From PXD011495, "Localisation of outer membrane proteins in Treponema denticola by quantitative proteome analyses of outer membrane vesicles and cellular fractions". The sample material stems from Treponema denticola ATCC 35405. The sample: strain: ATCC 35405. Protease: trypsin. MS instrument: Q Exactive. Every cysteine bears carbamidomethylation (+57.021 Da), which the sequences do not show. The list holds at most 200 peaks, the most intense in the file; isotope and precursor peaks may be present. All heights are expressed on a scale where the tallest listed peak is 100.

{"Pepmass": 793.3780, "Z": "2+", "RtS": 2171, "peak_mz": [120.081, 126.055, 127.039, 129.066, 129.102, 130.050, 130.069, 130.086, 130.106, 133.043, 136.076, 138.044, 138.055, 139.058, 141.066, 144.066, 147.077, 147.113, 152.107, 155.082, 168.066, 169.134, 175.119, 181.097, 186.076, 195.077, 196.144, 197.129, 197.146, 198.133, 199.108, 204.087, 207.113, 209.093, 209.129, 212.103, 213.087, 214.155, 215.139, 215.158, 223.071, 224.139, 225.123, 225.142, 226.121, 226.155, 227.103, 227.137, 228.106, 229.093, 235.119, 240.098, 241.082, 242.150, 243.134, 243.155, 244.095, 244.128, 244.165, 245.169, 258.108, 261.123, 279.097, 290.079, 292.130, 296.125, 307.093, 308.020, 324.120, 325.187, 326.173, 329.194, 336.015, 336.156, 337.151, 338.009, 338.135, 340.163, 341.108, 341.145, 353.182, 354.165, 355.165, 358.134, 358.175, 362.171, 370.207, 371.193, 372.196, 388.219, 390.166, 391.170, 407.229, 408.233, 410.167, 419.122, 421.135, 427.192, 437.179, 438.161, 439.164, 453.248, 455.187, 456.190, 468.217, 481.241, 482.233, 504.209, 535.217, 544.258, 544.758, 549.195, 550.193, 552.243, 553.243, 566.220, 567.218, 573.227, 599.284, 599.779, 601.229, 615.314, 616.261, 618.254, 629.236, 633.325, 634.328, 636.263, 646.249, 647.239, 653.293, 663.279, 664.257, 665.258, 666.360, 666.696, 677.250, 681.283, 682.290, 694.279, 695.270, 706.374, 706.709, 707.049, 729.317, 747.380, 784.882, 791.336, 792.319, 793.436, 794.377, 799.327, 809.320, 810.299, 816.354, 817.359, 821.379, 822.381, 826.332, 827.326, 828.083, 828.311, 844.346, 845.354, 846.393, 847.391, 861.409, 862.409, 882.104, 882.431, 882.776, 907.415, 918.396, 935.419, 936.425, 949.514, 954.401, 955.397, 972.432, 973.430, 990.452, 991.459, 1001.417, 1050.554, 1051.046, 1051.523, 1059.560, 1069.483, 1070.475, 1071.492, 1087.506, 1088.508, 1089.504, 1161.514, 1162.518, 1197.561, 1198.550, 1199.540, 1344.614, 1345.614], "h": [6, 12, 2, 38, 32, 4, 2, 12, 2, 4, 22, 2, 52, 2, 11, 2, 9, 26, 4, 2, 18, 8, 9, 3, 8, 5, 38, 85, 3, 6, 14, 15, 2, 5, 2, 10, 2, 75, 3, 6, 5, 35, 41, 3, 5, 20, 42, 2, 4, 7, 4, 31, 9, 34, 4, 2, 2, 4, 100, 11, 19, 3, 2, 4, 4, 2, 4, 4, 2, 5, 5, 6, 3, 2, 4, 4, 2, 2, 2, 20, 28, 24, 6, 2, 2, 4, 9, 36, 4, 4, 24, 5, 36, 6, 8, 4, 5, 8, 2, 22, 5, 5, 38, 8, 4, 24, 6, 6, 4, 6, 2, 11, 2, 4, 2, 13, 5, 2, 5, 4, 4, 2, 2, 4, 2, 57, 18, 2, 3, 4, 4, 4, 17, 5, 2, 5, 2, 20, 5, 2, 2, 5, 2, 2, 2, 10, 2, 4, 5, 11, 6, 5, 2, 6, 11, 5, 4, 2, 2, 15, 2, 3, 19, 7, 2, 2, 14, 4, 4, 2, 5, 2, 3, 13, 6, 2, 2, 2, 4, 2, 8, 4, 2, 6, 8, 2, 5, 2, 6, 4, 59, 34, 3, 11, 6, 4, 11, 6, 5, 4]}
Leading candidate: QLEQPENNPEYPK
Confidence in the match: near certain, 99%
Error: -0.3 ppm; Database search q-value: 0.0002; Protein: Type I restriction enzyme endonuclease subunit (hsdR-1, Q73QS7); Protein positions: 953-965; Order not shown by the fragments: Q1-L2, P9-E10
Interpreted peaks:
ion	m/z
y2	244.165
a2	214.155
y9	1087.506
y5	633.325
internal PE	227.103
b2-NH3	225.123
internal PENN	455.187
y3	407.229
b3	371.193
b2-H2O	224.139
y9 isotope	1088.508
b2	242.150
y1-H2O	129.102
internal EQ-H2O	240.098
b3-H2O	353.182
y1	147.113
internal PEY	390.166
b4-H2O	481.241
b3-NH3	354.165
imm. Y	136.076
internal PENNPE	681.283
y2-H2O	226.155
internal PEN	341.145
internal EQ	258.108
y5 isotope	634.328
internal PE-CO	199.108
y7	861.409
b8-H2O	935.419
y1-NH3	130.086
b10-H2O	1161.514
y2 isotope	245.169
internal NP	212.103
y8	990.452
internal PENN isotope	456.190
internal NN	229.093
b8-H2O isotope	936.425
y9 2+	544.258
b3-NH3 isotope	355.165
internal NPEY	504.209
y9-NH3	1070.475
a2 isotope	215.158
y3 isotope	408.233
b10-H2O isotope	1162.518
y10-H2O 2+	599.284
internal PE-H2O	209.093
internal PENNPE isotope	682.290
internal PEY isotope	391.170
y11	1344.614
y10-H2O	1197.561
y7 isotope	862.409
internal PE isotope	228.106
b3 isotope	372.196
internal PENNP	552.243
b7-H2O	821.379
internal LE	243.134
y11 isotope	1345.614
y8 isotope	991.459
internal YP	261.123
y9 2nd isotope	1089.504
internal LE-CO	215.139
b2-H2O isotope	225.142
b2 isotope	243.155
internal PENNP isotope	553.243
y9 2+ isotope	544.758
y2-NH3	227.137
internal ENN	358.134
b7-H2O isotope	822.381
internal EN	244.095
y5-H2O	615.314